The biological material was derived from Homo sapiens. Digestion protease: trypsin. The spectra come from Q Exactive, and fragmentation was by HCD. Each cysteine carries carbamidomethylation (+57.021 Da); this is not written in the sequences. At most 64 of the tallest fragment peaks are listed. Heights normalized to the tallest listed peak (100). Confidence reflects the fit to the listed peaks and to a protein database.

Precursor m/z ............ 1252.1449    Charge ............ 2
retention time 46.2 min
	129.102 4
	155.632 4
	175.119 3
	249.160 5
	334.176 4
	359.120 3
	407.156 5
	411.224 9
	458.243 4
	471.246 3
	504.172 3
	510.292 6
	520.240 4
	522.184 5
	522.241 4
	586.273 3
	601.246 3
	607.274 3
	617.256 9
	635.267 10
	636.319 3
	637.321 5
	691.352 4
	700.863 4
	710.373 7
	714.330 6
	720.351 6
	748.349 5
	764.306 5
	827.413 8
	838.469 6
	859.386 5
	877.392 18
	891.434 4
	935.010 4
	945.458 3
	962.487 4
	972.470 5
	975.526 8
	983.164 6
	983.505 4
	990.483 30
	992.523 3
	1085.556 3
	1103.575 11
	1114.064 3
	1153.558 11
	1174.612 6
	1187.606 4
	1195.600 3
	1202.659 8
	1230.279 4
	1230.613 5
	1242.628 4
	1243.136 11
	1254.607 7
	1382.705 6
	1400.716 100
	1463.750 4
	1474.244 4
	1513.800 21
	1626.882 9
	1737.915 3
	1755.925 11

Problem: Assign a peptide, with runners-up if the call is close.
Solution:
- IYGADDIELLPEAQHKAEVYTK | 0.99

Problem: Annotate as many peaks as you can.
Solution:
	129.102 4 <y1-H2O>
	155.632 4 <n/a>
	175.119 3 <n/a>
	249.160 5 <a2>
	334.176 4 <b3>
	359.120 3 <int. GADD>
	407.156 5 <int. YGAD>
	411.224 9 <y3>
	458.243 4 <n/a>
	471.246 3 <int. DIEL>
	504.172 3 <n/a>
	510.292 6 <y4>
	520.240 4 <b5>
	522.184 5 <n/a>
	522.241 4 <n/a>
	586.273 3 <n/a>
	601.246 3 <n/a>
	607.274 3 <a6>
	617.256 9 <b6-H2O>
	635.267 10 <b6>
	636.319 3 <n/a>
	637.321 5 <n/a>
	691.352 4 <int. PEAQHK>
	700.863 4 <y12^2+>
	710.373 7 <y6>
	714.330 6 <n/a>
	720.351 6 <a7>
	748.349 5 <b7>
	764.306 5 <n/a>
	827.413 8 <n/a>
	838.469 6 <y7>
	859.386 5 <b8-H2O>
	877.392 18 <b8>
	891.434 4 <n/a>
	935.010 4 <y16^2+>
	945.458 3 <n/a>
	962.487 4 <a9>
	972.470 5 <b9-H2O>
	975.526 8 <y8>
	983.164 6 <n/a>
	983.505 4 <n/a>
	990.483 30 <b9>
	992.523 3 <y17^2+>
	1085.556 3 <y19^2+>
	1103.575 11 <n/a>
	1114.064 3 <y20^2+>
	1153.558 11 <n/a>
	1174.612 6 <y10>
	1187.606 4 <n/a>
	1195.600 3 <y21^2+>
	1202.659 8 <n/a>
	1230.279 4 <n/a>
	1230.613 5 <n/a>
	1242.628 4 <n/a>
	1243.136 11 <parent-H2O^2+>
	1254.607 7 <n/a>
	1382.705 6 <n/a>
	1400.716 100 <n/a>
	1463.750 4 <n/a>
	1474.244 4 <n/a>
	1513.800 21 <y13>
	1626.882 9 <y14>
	1737.915 3 <y15-H2O>
	1755.925 11 <y15>

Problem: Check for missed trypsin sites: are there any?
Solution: Yes, 1: after K16.

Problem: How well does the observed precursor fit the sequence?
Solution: The deviation from the calculated m/z of 1252.1394 is +4.4 ppm.

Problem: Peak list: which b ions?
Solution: b3, b5, b6, b7, b8 and b9.